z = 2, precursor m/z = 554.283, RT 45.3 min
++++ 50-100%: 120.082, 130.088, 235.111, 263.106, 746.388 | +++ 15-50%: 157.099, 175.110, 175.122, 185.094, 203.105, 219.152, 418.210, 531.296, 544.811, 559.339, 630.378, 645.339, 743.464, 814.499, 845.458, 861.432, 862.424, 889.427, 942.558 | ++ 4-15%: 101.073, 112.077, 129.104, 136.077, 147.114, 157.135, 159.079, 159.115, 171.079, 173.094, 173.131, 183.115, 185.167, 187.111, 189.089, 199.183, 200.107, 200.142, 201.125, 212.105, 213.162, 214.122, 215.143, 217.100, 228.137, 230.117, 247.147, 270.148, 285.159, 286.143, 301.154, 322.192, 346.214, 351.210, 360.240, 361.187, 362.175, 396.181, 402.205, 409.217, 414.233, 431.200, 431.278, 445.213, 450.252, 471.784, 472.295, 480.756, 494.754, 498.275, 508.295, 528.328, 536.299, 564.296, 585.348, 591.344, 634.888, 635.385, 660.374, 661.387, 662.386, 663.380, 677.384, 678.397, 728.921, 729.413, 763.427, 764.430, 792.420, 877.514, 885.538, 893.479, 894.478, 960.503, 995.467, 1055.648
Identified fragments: immonium F (120.082) | y1 (175.122) | a2 (235.111) | b2 (263.106) | int. NLG (285.159) | y3 (361.187) | b3 (362.175) | y4 (418.210) | b4-H2O (445.213) | y5 (531.296) | y6 (645.339) | y7 (746.388) | y8 (845.458)
Proposed peptides:
#1 DFVTNLGADR - 0.99
Mods: none
Elemental formula: C47H74N14O17
Explained intensity: 35%
Bond coverage: 7 of 9
Protein's organism: Leuconostoc gelidum

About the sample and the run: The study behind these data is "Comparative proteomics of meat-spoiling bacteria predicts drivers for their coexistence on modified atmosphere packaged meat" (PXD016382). Recorded for this sample: material: bacterial cells; medium: meat simulation medium; time: exponential growth phase. The proteins had been digested by trypsin. The peptide ions were fragmented by HCD; the mass spectrometer was Q Exactive HF-X.